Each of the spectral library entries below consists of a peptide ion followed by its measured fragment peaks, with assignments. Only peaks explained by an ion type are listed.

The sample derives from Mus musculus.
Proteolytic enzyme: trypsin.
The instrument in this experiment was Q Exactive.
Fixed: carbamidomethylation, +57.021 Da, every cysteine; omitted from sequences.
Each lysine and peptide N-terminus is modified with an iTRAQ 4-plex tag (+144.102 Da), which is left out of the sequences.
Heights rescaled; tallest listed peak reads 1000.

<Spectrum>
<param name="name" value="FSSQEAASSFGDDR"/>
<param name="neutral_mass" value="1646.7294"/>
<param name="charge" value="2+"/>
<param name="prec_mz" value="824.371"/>
<mz>112.087 120.081 145.108 158.092 175.119 207.113 212.103 216.098 230.114 235.108 264.183 273.119 290.146 292.178 320.123 329.145 345.141 379.210 388.145 405.173 435.150 438.246 445.168 448.231 462.194 466.241 566.306 576.289 592.235 594.300 609.262 679.264 695.349 696.294 723.345 766.304 783.327 794.380 854.363 865.418 925.401 1036.437 1054.443 1165.479 1182.502 1269.533 1338.555 1356.565</mz>
<intensity>42 86 333 86 723 33 29 30 32 34 108 125 1000 216 35 31 36 67 50 37 36 57 74 144 62 108 76 117 55 159 55 43 45 65 230 32 131 189 158 55 272 54 158 61 58 98 36 177</intensity>
<assignment>"immonium R-NH3" "immonium F" "whole tag" "y1-NH3" "y1" "internal-SF-CO" "internal-AAS-H2O" "internal-SQ" "internal-AAS" "internal-SF" "a1" "y2-NH3" "y2" "b1" "internal-FGD" "internal-QEA" "internal-SQE" "b2" "y3-NH3" "y3" "internal-FGDD" "a3" "y4-NH3" "b3-H2O" "y4" "b3" "a4" "b4-H2O" "y5-NH3" "b4" "y5" "y6-NH3" "a5" "y6" "b5" "y7-NH3" "y7" "b6" "y8" "b7" "y9" "y10-H2O" "y10" "y11-NH3" "y11" "y12" "y13-H2O" "y13"</assignment>
</Spectrum>
Assignment confidence: secure, 99%

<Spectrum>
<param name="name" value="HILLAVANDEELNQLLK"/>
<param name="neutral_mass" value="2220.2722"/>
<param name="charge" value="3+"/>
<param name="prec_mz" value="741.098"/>
<mz>101.071 110.071 145.109 186.087 228.134 230.077 243.109 245.077 282.168 291.215 301.114 346.732 356.192 395.252 404.299 508.336 517.383 621.421 628.416 645.442 692.458 759.485 791.526 862.564 872.569 1001.611</mz>
<intensity>85 172 413 96 143 87 128 98 201 1000 82 120 101 360 640 582 285 622 155 89 847 198 258 79 85 80</intensity>
<assignment>"immonium Q" "immonium H" "whole tag" "internal-AN" "internal-LN" "internal-ND" "internal-NQ" "internal-DE" "b1" "y1" "internal-AND" "b5++" "internal-LNQ" "b2" "y2" "b3" "y3" "b4" "y4-NH3" "y4" "b5" "y5" "b6" "b7" "y6" "y7"</assignment>
</Spectrum>
Assignment confidence: secure, 99%

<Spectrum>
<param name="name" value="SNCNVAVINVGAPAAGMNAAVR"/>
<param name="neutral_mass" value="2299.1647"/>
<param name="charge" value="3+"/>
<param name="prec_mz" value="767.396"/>
<mz>141.102 145.108 169.097 175.119 186.124 214.118 228.134 240.134 257.161 271.140 297.155 416.260 479.251 506.216 530.305 620.258 691.329 718.369 719.324 773.339 789.408 790.361 860.442 889.432 940.469 957.493 1002.516 1028.531 1085.552 1116.556 1184.613 1298.661 1299.661</mz>
<intensity>134 227 163 318 59 120 127 80 42 59 67 82 62 44 77 460 107 165 578 44 242 1000 199 641 54 820 76 74 391 80 50 43 45</intensity>
<assignment>"internal-AP-CO" "whole tag" "internal-AP" "y1" "internal-NV-CO" "internal-NV" "internal-IN" "internal-APA" "y2-NH3" "internal-NVG" "internal-GAPA" "y4" "y10++" "b3" "y5" "b4" "a5" "y7" "b5" "b6-NH3" "y8" "b6" "y9" "b7" "y10-NH3" "y10" "b8" "y11" "y12" "b9" "y13" "y14" "y14 iso1"</assignment>
</Spectrum>
Assignment confidence: secure, 99%

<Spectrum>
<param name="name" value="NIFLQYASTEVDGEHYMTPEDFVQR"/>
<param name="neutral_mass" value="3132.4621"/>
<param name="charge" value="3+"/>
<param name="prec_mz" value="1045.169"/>
<mz>101.071 110.071 120.080 136.075 145.109 158.092 175.119 231.157 242.149 259.151 261.159 324.130 342.130 372.236 491.312 519.305 549.314 632.387 760.449 890.437 991.485 1122.529 1285.591 1294.638</mz>
<intensity>103 639 241 389 309 118 754 235 144 1000 167 204 334 762 348 707 960 299 477 810 177 392 349 159</intensity>
<assignment>"immonium Q" "immonium H" "immonium F" "immonium Y" "whole tag" "y1-NH3" "y1" "a1" "internal-LQ" "b1" "internal-IF" "internal-GEH" "internal-PED" "b2" "a3" "b3" "y4" "b4" "b5" "y7" "y8" "y9" "y10" "b10-NH3"</assignment>
</Spectrum>
Assignment confidence: probable, 90%

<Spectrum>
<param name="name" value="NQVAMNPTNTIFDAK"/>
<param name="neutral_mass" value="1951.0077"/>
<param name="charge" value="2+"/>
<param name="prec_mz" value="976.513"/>
<mz>120.081 145.109 171.112 181.097 198.087 199.108 212.103 216.098 231.157 246.090 259.152 291.214 295.139 313.151 317.128 344.242 359.216 362.252 387.211 414.198 458.284 469.252 477.279 486.279 529.322 540.291 557.316 606.336 624.347 660.362 688.360 737.430 785.372 802.401 838.481 935.493 952.521 1053.569 1132.613 1150.620 1264.663</mz>
<intensity>19 208 19 23 21 42 23 38 51 22 409 393 51 84 19 22 155 1000 814 105 221 52 179 693 31 39 677 22 281 34 101 121 26 170 64 19 56 26 33 161 21</intensity>
<assignment>"immonium F" "whole tag" "internal-VA" "internal-PT-H2O" "internal-TN-H2O" "internal-PT" "internal-NP" "internal-TN" "a1" "internal-MN" "b1" "y1" "internal-NPT-H2O" "internal-NPT" "internal-AMN" "y2-H2O" "a2" "y2" "b2" "internal-PTNT" "a3" "b3-NH3" "y3" "b3" "a4" "b4-NH3" "b4" "y4-H2O" "y4" "a5" "b5" "y5" "b6-NH3" "b6" "y6" "y7-NH3" "y7" "y8" "y9-H2O" "y9" "y10"</assignment>
</Spectrum>
Assignment confidence: secure, 99%

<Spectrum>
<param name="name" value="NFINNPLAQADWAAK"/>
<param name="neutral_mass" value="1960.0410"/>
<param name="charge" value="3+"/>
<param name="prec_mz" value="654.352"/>
<mz>145.108 159.092 183.149 200.103 211.144 229.093 259.152 274.119 282.181 291.214 302.113 315.129 362.252 373.151 378.225 406.220 410.239 433.289 491.314 519.305 619.369 633.348 719.397 734.396 747.391 805.433 844.445 916.465 933.491 940.499 957.528 1004.529 1028.559</mz>
<intensity>54 143 73 81 42 49 64 24 24 334 28 29 375 33 28 198 20 282 41 184 227 300 51 164 1000 119 47 53 54 22 50 107 30</intensity>
<assignment>"whole tag" "immonium W" "internal-PL-CO" "internal-AQ" "internal-PL" "internal-NN" "b1" "internal-DW-CO" "internal-PLA" "y1" "internal-DW" "internal-QAD" "y2" "internal-ADW" "a2" "b2" "internal-PLAQ" "y3" "a3" "b3" "y4" "b4" "a5" "y5" "b5" "y6" "b6" "y7-NH3" "y7" "b7-NH3" "b7" "y8" "b8"</assignment>
</Spectrum>
Assignment confidence: secure, 99%